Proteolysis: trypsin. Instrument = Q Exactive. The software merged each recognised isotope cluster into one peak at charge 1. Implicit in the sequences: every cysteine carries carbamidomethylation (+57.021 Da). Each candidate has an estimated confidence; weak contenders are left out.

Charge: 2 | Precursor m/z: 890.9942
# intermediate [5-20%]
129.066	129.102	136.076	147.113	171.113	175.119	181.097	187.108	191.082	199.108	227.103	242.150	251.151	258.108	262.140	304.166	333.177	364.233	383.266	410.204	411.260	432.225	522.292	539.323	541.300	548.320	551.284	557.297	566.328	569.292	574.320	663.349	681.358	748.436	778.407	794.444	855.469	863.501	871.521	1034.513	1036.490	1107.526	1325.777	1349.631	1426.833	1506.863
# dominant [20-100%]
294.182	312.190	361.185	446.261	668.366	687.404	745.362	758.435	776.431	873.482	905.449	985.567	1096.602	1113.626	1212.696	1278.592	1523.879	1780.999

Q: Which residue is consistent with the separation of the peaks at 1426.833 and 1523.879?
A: The peaks are 97.046 apart, matching proline (P) with residue mass 97.053.

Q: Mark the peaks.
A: y(1) 147.113 | y(2) 262.140 | y(3) 333.177 | y(4) 446.261 | y(5) 574.320 | y(6) 687.404 | y(7) 758.435 | y(8) 871.521 | y(9) 985.567 | y(10) 1113.626 | y(11) 1212.696 | y(12) 1325.777 | y(13) 1426.833 | y(14) 1523.879 | b(2) 129.066 | b(3) 258.108 | b(6) 569.292 | b(7) 668.366 | y(1)-H2O 129.102 | y(5)-NH3 557.297 | y(10)-NH3 1096.602 | y(14)-NH3 1506.863 | b(6)-H2O 551.284 | b(8)-H2O 778.407 | a(6) 541.300 | int PT-CO 171.113 | int PT-H2O 181.097 | int PT 199.108 | int EP 227.103 | int LQ 242.150 | int PTL-H2O 294.182 | int PTL 312.190 | int PTLV 411.260 | int PTLVQ 539.323

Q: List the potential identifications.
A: {"GAEPTLVQNLALQLADK": "99%"}

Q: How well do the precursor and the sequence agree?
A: The computed m/z is 890.9938; the error is therefore +0.4 ppm.

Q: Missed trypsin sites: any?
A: None.

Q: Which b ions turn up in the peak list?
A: b2, b3, b6 and b7.